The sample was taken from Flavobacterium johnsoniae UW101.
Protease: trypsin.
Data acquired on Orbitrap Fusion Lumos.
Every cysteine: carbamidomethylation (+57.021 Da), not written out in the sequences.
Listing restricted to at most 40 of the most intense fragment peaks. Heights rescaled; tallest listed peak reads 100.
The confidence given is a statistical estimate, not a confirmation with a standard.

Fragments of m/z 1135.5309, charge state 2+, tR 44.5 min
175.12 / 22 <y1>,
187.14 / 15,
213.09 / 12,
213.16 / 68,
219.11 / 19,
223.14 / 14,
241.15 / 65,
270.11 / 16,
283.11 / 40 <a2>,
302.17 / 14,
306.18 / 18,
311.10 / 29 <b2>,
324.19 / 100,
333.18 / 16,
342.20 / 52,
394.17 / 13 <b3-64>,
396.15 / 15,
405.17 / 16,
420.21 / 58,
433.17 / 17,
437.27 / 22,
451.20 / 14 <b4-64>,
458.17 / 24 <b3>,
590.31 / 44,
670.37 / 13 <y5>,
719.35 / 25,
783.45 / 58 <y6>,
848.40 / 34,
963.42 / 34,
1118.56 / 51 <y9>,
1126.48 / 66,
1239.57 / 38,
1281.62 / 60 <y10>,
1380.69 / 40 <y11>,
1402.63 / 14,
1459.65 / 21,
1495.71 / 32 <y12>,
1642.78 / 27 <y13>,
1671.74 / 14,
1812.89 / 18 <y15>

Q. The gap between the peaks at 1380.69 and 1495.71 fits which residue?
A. A residue mass of 115.03, that of aspartate (D), matches the observed gap of 115.02.

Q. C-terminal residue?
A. Residue: arginine (R).

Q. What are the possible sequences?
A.
1) M(ox)YFGLFDVYGYDLGFYKR, very high